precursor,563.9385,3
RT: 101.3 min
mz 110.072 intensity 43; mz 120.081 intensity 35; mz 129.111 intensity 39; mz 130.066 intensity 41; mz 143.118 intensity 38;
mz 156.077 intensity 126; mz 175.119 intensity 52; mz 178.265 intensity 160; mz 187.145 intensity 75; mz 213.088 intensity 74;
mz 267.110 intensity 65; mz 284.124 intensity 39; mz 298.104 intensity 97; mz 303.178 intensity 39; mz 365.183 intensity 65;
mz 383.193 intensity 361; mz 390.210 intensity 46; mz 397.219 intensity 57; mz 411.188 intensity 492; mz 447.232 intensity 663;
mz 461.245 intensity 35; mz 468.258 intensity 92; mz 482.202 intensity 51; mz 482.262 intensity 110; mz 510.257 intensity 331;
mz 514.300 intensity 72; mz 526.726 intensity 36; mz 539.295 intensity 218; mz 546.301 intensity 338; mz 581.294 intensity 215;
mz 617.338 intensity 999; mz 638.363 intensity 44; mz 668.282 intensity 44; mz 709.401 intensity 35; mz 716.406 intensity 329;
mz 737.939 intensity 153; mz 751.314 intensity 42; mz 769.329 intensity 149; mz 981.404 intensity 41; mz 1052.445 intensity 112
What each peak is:
156.077 y1
397.219 y3
468.258 y4
539.295 y5
638.363 y6
709.401 y7
461.245 y9++
482.202 b5
668.282 b6
769.329 b7
981.404 b9
1052.445 b10
526.726 b10++
267.110 y2-NH3
751.314 b7-H2O
110.072 H immonium
Ranked matches: {"GESHAWTPDAVAALQH": "very strong, 99%"}
Formula: C74H108N22O24
Monoisotopic mass: 1688.7907 Da
Explained intensity: 20%
Source protein: Glutamate synthase [NADPH] large chain (gltB, Q2K4B4)
Taxon: Rhizobium etli
Peptide ends: one end was not made by the enzyme

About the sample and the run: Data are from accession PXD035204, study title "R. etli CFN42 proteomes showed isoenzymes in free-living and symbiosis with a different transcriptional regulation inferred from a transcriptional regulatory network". Sampled organism(s): Rhizobium etli CFN 42. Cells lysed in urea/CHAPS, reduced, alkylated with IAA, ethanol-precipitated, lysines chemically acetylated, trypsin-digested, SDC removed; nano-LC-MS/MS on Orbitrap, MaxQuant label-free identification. Sample details: strain: CFN42; material: free-living cells; setting: free-living culture; time: 6 h growth; medium: minimal medium with ammonium chloride and succinate. Cleaved with trypsin. Measured on LTQ (HCD).